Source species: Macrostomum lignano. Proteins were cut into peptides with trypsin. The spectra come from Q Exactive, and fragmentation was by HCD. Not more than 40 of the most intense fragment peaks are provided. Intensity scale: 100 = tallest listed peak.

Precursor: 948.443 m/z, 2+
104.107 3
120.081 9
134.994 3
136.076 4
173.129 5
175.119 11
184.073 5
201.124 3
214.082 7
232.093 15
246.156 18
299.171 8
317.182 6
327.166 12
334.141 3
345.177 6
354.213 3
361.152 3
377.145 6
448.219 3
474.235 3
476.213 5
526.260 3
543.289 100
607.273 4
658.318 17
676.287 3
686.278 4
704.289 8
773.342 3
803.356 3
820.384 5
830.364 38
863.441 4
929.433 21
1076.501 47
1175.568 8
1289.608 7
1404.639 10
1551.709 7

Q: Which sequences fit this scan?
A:
#1 SGSIFDNVFVGDDPAEAR (prob. 0.99)

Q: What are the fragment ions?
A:
175.119: y(1)+
246.156: y(2)+
543.289: y(5)+
658.318: y(6)+
773.342: y(7)+
830.364: y(8)+
929.433: y(9)+
1076.501: y(10)+
1175.568: y(11)+
1289.608: y(12)+
1404.639: y(13)+
1551.709: y(14)+
232.093: b(3)+
345.177: b(4)+
607.273: b(6)+
820.384: b(8)+
526.260: y(5)-NH3+
214.082: b(3)-H2O+
327.166: b(4)-H2O+
474.235: b(5)-H2O+
704.289: b(7)-NH3+
803.356: b(8)-NH3+
317.182: a(4)+
173.129: int. SI-CO
201.124: int. SI
377.145: int. FDN
476.213: int. FDNV
120.081: imm(F)

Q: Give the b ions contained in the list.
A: b3, b4, b6 and b8.

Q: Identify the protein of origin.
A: Calreticulin (BOX15_Mlig013267g2, A0A267GGU3), residues 322 to 339 (not unique: other genes encoding it, 3).

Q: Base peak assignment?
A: The ion y(5)+ gives the peak at m/z 543.289; it corresponds to the last 5 residues (PAEAR), charge 1+.